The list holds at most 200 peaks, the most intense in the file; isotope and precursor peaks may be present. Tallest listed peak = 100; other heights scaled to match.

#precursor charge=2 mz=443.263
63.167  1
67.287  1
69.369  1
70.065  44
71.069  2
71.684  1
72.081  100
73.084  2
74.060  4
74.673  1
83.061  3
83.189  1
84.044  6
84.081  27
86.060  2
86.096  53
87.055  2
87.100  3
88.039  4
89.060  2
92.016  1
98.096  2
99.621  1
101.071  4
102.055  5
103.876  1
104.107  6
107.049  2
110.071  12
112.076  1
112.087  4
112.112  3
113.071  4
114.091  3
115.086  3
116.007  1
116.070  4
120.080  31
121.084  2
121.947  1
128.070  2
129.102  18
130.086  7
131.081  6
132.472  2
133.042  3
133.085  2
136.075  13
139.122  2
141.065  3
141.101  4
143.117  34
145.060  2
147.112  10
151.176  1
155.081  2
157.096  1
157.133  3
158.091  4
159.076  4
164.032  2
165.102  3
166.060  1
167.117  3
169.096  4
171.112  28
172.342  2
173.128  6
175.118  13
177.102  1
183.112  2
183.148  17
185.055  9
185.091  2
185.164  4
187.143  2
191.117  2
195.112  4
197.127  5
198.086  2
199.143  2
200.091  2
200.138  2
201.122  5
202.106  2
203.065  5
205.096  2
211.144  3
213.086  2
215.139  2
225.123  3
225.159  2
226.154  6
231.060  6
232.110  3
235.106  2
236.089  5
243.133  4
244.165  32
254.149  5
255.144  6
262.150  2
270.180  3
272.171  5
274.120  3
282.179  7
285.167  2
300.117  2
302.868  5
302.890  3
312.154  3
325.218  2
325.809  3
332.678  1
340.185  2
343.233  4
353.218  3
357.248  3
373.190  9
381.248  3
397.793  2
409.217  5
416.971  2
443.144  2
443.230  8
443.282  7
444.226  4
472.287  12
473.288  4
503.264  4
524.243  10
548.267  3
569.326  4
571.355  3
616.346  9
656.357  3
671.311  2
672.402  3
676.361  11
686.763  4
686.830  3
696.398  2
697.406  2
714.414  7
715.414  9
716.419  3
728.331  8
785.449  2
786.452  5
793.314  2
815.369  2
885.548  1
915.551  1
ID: VAVLC(cam)VPK, probability 99%
Molecular formula: C40H72N10O10S; Calculated mass: 884.5154 Da; Explained intensity: 47%; From protein: FAST kinase domain-containing protein 2, mitochondrial (Fastkd2, Q922E6); Taxon: Mus musculus; Measured neutral mass: 884.511 Da; Order not shown by the fragments: none
What each peak is:
147.112	y1
244.165	y2
343.233	y3
503.264	y4
616.346	y5
715.414	y6
786.452	y7
171.112	b2
270.180	b3
129.102	y1-H2O
130.086	y1-NH3
226.154	y2-H2O
143.117	a2
197.127	internal VP
274.120	internal LC(cam)
373.190	internal VLC(cam)
444.226	internal AVLC(cam)
70.065	immonium P
72.081	immonium V
84.081	immonium K-NH3
86.096	immonium L/I
133.042	immonium C(cam)
71.069	immonium P+i
73.084	immonium V+i
87.100	immonium L/I+i
716.419	y6+i

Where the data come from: organism=Mus musculus. The sample: treatment: anti-DBT antibody pull-down. The protease here was trypsin. Spectra were recorded on Q Exactive using HCD fragmentation.